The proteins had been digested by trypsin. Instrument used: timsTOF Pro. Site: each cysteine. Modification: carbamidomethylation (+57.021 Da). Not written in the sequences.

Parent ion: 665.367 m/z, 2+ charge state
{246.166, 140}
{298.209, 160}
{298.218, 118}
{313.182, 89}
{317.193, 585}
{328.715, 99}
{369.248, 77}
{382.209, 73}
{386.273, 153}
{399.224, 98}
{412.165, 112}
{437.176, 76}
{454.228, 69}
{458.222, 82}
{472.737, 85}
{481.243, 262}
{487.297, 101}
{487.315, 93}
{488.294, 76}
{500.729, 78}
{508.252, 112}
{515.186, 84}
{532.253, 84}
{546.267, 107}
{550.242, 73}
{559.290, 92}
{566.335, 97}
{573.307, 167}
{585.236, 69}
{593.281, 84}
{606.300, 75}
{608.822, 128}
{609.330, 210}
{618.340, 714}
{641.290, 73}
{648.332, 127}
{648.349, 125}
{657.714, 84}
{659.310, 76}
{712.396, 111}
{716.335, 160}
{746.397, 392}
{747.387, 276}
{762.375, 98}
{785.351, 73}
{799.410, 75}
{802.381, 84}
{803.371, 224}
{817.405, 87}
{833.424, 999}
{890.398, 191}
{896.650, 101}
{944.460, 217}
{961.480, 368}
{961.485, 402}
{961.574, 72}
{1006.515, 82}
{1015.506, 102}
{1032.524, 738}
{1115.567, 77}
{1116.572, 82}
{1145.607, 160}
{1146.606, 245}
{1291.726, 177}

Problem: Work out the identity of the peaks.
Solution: 298.209 b3, 317.193 y3, 369.248 b4, 472.737 y9-NH3++, 481.243 y9++, 487.297 y5, 508.252 y10-NH3++, 566.335 b6-H2O, 573.307 y11++, 608.822 y12++, 618.340 y6, 712.396 b7, 746.397 y7, 833.424 y8, 944.460 y9-NH3, 961.485 y9, 1015.506 y10-NH3, 1032.524 y10, 1145.607 y11

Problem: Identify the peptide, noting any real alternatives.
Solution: LALAQSQMGIAAR [99%]

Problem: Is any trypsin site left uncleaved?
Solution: No site was missed.

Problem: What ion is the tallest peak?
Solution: m/z 833.424 = y8; the last 8 residues (SQMGIAAR), charge 1+.